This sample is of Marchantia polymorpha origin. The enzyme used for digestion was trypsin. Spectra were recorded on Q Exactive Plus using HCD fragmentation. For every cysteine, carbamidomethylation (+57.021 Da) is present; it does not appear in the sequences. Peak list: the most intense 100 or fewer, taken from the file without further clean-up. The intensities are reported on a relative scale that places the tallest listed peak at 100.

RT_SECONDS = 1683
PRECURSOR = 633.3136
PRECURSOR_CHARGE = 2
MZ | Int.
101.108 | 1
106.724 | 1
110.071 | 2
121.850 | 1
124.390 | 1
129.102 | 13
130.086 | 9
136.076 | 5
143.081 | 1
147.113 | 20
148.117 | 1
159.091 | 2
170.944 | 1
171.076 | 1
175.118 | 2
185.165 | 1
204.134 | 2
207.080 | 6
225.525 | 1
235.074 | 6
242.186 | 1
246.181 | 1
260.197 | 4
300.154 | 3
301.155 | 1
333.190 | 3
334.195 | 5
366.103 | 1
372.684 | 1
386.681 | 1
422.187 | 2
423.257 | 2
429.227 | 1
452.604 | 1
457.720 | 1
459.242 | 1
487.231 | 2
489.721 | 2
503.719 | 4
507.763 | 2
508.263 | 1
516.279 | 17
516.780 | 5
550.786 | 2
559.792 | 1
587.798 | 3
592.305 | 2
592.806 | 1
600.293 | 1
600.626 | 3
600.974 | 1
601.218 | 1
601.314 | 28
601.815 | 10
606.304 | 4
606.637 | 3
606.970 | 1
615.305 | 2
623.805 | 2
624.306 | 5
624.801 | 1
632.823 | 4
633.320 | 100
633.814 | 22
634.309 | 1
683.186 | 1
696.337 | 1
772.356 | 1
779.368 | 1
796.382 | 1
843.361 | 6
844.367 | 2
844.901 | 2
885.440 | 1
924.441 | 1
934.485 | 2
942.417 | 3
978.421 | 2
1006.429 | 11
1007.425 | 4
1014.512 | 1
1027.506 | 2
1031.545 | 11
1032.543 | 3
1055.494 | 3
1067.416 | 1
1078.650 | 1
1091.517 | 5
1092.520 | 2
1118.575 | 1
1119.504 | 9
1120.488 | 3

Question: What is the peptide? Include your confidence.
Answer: {"M[Oxidation]SPPREEYIK": 0.99}

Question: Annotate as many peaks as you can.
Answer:
101.11	Imm-K
129.10	y1-H2O
130.09	y1-NH3
136.08	Imm-Y
147.11	y1
148.12	y1 M+1
171.08	b2-CH4SO
207.08	a2
235.07	b2
242.19	y2-H2O
260.20	y2
422.19	b7^2+
423.26	y3
459.24	y7-NH3^2+
503.72	b8^2+
507.76	y8-NH3^2+
508.26	y8-NH3^2+ M+1
516.28	y8^2+
516.78	y8^2+ M+1
550.79	y9-H2O^2+
559.79	y9^2+
601.31	parent-CH4SO^2+
601.82	parent-CH4SO^2+ M+1
624.31	parent-H2O^2+
624.80	parent-H2O^2+ M+1
772.36	int. PPREEY
779.37	b7-CH4SO
843.36	b7
844.37	b7 M+1
934.49	y7
1006.43	b8
1007.43	b8 M+1
1014.51	y8-NH3
1031.55	y8
1032.54	y8 M+1
1091.52	a9
1092.52	a9 M+1
1118.58	y9
1119.50	b9

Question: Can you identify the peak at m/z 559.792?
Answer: m/z 559.792 represents y9^2+, namely the last 9 residues (SPPREEYIK), charge 2+.

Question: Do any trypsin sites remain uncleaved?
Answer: 1 missed: after R5.